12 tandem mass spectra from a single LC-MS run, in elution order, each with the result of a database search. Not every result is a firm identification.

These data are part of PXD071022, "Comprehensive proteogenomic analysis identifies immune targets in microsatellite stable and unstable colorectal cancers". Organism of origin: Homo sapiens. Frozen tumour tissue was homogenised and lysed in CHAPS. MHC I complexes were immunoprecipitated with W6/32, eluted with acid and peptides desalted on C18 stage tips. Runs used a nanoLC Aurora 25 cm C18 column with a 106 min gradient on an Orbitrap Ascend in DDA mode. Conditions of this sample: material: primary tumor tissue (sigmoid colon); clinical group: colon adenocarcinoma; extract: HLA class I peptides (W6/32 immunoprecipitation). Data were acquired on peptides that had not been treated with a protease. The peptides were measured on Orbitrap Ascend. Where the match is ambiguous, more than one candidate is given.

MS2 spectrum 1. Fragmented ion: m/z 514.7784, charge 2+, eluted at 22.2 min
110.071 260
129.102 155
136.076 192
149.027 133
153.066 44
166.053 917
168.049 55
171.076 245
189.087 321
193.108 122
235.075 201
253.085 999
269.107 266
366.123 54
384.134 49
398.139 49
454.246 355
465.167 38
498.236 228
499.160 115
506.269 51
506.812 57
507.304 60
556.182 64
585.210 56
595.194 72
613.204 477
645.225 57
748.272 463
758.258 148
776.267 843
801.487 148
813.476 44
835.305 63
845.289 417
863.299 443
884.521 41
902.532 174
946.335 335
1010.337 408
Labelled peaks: no ion series assigned
Peptide matches: not identified
Some peaks fit a peptide that may have been co-isolated: HMDDGGYSM(+15.99) [z=2] - y1 166.053, y2 253.085, b2 269.107, b3 384.134, b4 499.160, b5 556.182, b6 613.204, b7 776.267, b8 863.299

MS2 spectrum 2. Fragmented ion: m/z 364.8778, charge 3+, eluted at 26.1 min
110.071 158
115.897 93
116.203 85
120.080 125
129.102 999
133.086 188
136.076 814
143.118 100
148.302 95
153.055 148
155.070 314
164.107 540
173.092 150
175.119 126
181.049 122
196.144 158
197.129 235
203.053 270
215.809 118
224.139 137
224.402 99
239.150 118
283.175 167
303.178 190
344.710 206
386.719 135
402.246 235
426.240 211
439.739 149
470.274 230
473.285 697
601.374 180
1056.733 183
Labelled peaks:
175.119 y1
303.178 y2
402.246 y3
473.285 y4
601.374 y5
344.710 y6^2
426.240 y7^2
224.139 b2-H2O
386.719 b7-H2O^2
136.076 immonium Y
Peptide matches:
1) QLYSKAVQR (0.99)
Modifications: none; Monoisotopic mass: 1091.6087 Da; Mass error: +2.6 ppm; Taxon: Homo sapiens

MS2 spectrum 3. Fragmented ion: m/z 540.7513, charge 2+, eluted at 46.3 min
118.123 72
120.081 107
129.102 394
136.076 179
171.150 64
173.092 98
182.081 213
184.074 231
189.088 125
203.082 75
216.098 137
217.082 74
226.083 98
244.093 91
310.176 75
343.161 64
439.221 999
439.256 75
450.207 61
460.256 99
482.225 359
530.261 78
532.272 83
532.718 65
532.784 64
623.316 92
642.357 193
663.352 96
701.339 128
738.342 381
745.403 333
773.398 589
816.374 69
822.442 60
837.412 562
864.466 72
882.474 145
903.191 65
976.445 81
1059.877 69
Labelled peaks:
182.081 y1
623.316 y5
738.342 y6
837.412 y7
244.093 b2
343.161 b3
226.083 b2-H2O
216.098 a2
136.076 immonium Y
Peptide matches:
1) NEVDDRGLY (0.85)
2) something else (0.15)
Modifications: none; Monoisotopic mass: 1079.4884 Da; Mass error: -0.3 ppm; Taxon: Homo sapiens

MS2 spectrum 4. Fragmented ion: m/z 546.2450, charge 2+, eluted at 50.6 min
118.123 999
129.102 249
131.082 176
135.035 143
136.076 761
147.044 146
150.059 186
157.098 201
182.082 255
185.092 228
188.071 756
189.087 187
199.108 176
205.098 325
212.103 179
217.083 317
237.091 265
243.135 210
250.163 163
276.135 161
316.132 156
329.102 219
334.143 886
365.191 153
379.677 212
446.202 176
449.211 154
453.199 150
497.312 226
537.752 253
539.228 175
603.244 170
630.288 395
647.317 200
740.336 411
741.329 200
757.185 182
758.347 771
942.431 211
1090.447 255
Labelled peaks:
150.059 y1
237.091 y2
334.143 y3
199.108 b2
630.288 b6
758.347 b7
942.431 b9
316.132 y3-H2O
449.211 b5-H2O
740.336 b7-H2O
446.202 int PGYQ
136.076 immonium Y
Peptide matches:
1) TPNPGYQPSM (0.95)
Modifications: none; Monoisotopic mass: 1090.4753 Da; Mass error: +0.1 ppm; Taxon: Homo sapiens

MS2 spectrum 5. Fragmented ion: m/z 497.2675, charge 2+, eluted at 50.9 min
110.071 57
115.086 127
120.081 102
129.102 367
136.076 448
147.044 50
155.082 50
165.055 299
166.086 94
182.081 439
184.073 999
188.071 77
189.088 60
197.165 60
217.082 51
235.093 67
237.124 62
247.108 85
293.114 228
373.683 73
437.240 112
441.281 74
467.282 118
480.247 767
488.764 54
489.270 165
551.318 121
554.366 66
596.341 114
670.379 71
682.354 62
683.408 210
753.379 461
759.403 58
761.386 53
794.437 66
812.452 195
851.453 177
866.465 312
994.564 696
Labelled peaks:
182.081 y1
851.453 y7
441.281 b5
554.366 b6
683.408 b7
812.452 b8
293.114 y2-H2O
794.437 b8-H2O
115.086 a2
136.076 immonium Y
Peptide matches:
1) AAAKVLEEY (0.95)
Modifications: none; Monoisotopic mass: 992.5179 Da; Mass error: +2.6 ppm; Taxon: Homo sapiens

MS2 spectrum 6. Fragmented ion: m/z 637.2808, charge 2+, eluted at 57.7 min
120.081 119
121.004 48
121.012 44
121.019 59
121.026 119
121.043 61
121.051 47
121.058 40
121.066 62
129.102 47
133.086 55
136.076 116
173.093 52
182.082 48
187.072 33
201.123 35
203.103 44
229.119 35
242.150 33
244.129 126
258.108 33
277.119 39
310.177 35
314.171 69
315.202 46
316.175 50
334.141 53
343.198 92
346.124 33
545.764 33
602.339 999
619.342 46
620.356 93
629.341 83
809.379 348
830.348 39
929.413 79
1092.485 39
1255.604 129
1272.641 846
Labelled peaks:
182.082 y1
809.379 y7
187.072 b2
334.141 b3
1092.485 b10
120.081 immonium F
136.076 immonium Y
Peptide matches:
1) GEFMPASRSEY (0.55)
2) something else (0.45)

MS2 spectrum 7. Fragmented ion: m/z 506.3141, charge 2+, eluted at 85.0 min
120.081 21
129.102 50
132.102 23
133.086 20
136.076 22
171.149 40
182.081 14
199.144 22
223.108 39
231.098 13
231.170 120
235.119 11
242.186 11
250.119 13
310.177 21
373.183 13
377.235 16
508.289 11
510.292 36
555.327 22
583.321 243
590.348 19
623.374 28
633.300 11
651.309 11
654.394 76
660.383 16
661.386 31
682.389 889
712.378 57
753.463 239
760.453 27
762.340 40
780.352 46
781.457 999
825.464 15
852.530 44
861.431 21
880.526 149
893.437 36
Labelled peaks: no ion series assigned
Peptide matches: unknown

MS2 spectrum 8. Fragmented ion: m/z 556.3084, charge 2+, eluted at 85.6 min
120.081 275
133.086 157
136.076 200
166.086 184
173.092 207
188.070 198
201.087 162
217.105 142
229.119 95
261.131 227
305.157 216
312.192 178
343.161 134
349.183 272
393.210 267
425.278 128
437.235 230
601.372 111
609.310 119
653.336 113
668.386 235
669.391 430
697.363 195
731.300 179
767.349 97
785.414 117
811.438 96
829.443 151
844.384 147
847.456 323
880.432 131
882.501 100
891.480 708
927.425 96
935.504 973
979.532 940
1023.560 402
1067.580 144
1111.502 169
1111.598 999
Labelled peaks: no ion series assigned
Peptide matches: none found

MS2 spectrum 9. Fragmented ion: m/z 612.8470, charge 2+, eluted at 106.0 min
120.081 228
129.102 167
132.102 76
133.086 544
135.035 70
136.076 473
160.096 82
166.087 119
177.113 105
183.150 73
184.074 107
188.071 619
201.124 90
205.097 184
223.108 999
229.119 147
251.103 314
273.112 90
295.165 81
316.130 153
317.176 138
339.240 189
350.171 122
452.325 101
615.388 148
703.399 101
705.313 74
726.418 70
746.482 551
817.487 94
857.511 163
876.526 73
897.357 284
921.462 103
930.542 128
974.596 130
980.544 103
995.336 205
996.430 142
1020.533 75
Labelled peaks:
132.102 y1
295.165 y2
746.482 y6
974.596 y8
251.103 b2
350.171 b3
857.511 y7-H2O
223.108 a2
339.240 int PLK
452.325 int PLKL
615.388 int PLKLY
136.076 immonium Y
Peptide matches:
1) SYVEPLKLYL (0.90)
Modifications: none; Monoisotopic mass: 1223.6802 Da; Mass error: -0.6 ppm; Taxon: Homo sapiens

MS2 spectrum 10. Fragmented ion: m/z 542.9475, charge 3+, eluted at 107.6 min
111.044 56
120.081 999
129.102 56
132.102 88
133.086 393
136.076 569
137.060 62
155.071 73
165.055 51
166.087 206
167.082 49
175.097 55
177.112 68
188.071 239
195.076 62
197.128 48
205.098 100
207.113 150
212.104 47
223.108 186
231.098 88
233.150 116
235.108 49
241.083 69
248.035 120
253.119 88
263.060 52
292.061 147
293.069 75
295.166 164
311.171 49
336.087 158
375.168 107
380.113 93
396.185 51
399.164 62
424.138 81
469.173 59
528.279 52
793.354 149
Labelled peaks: no ion series assigned
Peptide matches: no reliable match

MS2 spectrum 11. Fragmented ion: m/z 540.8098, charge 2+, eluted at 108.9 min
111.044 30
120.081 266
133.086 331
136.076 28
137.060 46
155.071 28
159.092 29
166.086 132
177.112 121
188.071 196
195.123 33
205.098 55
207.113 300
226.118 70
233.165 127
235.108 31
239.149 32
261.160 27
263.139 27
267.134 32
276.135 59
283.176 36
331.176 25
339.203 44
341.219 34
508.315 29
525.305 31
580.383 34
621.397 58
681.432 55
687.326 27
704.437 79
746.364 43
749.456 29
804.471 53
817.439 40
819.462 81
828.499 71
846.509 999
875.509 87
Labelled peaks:
166.086 y1
267.134 y2
508.315 y4
621.397 y5
749.456 y6
846.509 y7
235.108 b2
828.499 y7-H2O
207.113 a2
226.118 int PQ
339.203 int PQL
580.383 int PQLKL
681.432 int PQLKLT
120.081 immonium F
Peptide matches:
1) SFPQLKLTF (0.98)
Modifications: none; Monoisotopic mass: 1079.6015 Da; Mass error: +3.3 ppm; Taxon: Homo sapiens

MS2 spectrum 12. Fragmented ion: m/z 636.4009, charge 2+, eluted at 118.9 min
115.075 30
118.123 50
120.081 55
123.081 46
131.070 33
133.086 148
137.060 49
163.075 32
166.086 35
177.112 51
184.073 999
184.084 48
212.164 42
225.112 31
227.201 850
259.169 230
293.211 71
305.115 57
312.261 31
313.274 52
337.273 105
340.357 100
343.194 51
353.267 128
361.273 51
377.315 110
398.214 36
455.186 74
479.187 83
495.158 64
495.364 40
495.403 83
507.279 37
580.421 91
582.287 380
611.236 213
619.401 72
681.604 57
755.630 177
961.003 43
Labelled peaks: no ion series assigned
Peptide matches: unknown